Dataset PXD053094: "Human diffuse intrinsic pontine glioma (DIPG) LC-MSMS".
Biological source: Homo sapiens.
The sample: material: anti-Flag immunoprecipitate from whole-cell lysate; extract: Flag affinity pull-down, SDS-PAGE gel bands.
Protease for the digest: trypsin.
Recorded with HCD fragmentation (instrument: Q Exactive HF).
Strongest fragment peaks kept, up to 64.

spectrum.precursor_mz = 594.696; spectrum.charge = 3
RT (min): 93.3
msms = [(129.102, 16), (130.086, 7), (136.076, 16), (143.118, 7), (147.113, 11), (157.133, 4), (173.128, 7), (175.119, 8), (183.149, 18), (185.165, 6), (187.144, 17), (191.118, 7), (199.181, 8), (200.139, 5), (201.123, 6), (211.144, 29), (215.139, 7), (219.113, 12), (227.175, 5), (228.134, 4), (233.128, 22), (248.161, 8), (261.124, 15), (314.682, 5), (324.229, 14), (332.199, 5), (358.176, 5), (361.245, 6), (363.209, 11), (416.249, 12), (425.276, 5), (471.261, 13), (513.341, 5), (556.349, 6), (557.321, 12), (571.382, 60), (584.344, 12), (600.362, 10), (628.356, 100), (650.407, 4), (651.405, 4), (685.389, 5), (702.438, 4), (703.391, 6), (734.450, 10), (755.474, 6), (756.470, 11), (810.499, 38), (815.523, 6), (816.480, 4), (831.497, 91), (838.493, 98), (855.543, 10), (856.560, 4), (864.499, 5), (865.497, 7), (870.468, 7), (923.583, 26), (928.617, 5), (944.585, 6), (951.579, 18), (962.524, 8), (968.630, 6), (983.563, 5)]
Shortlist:
* [Carbamidomethyl]-RFPVAPLIPYPLITK | tentative, 55%
Explained peaks:
ion	m/z
y1-H2O	129.102
y1-NH3	130.086
imm. Y	136.076
y1	147.113
int. PL-CO	183.149
int. IT-CO	187.144
int. LI-CO	199.181
int. PL	211.144
int. IT	215.139
int. LI	227.175
int. PY-CO	233.128
y2	248.161
int. PY	261.124
b5(2+)	314.682
int. PLI	324.229
int. PYP	358.176
y3	361.245
b6(2+)	363.209
y7(2+)	416.249
int. PLIT	425.276
int. IPYP	471.261
b4	557.321
y5	571.382
int. PLIPY	584.344
a5	600.362
b5	628.356
int. PYPLIT	685.389
y13-H2O(2+)	702.438
y6	734.450
a7	810.499
y7	831.497
b7	838.493
a8	923.583
y8	944.585
b8	951.579